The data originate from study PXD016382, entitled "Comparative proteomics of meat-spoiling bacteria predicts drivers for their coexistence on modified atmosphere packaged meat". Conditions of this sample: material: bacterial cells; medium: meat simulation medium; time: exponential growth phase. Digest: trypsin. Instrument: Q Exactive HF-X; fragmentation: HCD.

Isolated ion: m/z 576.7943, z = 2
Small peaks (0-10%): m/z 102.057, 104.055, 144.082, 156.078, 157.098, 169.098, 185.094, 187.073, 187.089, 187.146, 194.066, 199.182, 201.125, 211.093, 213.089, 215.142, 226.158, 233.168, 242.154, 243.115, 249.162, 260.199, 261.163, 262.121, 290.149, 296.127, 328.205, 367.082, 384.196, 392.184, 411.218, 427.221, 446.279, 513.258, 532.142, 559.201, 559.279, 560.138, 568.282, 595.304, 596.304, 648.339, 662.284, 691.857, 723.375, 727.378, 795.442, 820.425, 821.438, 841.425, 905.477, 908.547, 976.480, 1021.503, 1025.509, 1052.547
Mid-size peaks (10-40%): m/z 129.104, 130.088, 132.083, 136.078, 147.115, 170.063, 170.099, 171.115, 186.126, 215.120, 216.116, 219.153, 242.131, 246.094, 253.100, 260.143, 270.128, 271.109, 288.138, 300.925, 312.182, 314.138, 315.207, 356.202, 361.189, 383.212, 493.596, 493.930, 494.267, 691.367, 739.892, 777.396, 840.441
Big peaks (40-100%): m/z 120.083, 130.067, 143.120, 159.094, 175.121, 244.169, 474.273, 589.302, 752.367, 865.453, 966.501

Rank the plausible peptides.
1. WTLYDLADR (prob. 0.99)

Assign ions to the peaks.
- y1, 175.121
- y2, 290.149
- y3, 361.189
- y4, 474.273
- y5, 589.302
- y6, 752.367
- y7, 865.453
- y8, 966.501
- b2, 288.138
- b2-H2O, 270.128
- b3-H2O, 383.212
- a2, 260.143
- precursor-NH3(2+), 568.282
- internal LYD, 392.184
- imm(Y), 136.078
- imm(W), 159.094

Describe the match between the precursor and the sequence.
Compared with the calculated m/z (576.7878), the error amounts to +11.2 ppm.

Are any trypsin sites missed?
Count: 0.